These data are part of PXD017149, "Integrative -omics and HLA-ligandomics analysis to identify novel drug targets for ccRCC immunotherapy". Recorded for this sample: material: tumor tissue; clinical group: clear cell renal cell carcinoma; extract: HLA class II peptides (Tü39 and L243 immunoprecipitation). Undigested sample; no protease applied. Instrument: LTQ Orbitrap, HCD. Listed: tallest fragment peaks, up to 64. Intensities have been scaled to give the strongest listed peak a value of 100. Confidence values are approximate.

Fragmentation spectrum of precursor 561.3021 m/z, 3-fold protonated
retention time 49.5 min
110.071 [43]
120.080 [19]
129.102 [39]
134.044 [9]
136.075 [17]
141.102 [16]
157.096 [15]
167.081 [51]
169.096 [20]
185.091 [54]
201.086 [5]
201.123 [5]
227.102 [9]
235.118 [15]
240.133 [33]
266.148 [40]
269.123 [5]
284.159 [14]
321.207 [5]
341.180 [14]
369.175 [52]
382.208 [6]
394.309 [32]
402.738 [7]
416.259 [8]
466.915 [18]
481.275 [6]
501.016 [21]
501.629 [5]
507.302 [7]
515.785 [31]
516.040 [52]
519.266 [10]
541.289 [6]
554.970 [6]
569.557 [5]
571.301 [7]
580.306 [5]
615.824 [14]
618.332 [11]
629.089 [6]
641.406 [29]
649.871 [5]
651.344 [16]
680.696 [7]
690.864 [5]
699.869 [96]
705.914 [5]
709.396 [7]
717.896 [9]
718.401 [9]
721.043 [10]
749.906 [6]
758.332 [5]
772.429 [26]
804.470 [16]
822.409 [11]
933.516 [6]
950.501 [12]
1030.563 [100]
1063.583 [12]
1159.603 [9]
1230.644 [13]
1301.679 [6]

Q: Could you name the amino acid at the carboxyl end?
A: It is alanine (A).

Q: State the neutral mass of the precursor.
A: Result 1680.884 Da; calc: (m/z − 1.00728) × 3.

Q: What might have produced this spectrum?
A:
1) PSVPAAEPEYPKGIRA, very high, 99%

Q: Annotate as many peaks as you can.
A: 416.259 y4, 641.406 y6, 321.207 y6++, 804.470 y7, 402.738 y7++, 933.516 y8, 1030.563 y9, 515.785 y9++, 1159.603 y10, 580.306 y10++, 1230.644 y11, 615.824 y11++, 1301.679 y12, 651.344 y12++, 699.869 y13++, 466.915 y13+++, 185.091 b2, 284.159 b3, 571.301 y10-H2O++, 690.864 y13-H2O++, 167.081 b2-H2O, 266.148 b3-H2O, 157.096 a2, 141.102 PA-CO internal, 169.096 PA internal, 201.086 AE internal, 227.102 EP internal, 240.133 PAA internal, 369.175 PAAE internal, 136.075 imm(Y)